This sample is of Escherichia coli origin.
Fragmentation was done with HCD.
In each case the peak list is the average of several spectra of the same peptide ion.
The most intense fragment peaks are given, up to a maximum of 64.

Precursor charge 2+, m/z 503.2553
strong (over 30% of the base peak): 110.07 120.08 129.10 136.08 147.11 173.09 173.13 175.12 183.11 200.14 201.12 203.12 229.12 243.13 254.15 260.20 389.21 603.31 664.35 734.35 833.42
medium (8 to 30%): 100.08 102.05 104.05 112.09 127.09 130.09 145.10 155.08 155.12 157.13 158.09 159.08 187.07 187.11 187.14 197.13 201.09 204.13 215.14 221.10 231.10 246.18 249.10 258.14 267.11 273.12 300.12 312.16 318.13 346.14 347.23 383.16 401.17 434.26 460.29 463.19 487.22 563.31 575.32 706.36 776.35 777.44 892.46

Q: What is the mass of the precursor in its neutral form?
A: The expression (m/z − 1.00728) × 2 evaluates to 1004.496 Da.

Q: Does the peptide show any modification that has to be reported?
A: None to report.

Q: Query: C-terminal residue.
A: Arginine, i.e. R.

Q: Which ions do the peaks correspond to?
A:
m/z 734.35: y6
m/z 175.12: y1
m/z 603.31: y5
m/z 389.21: y3
m/z 254.15: b3-H2O
m/z 173.09: b2
m/z 833.42: y7
m/z 155.08: b2-H2O
m/z 145.10: a2
m/z 273.12: y2-NH3
m/z 104.05: imm(M)
m/z 158.09: y1-NH3
m/z 346.14: internal MVD
m/z 487.22: y4-NH3
m/z 112.09: imm(R-NH3)

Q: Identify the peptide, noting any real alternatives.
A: {"ATVMVDVDR": "99%"}

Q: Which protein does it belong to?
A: Pyrimidine-specific ribonucleoside hydrolase RihA (rihA, P41409), residues 288 to 296.

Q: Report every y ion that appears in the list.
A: y1, y3, y5, y6 and y7.

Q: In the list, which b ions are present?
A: b2.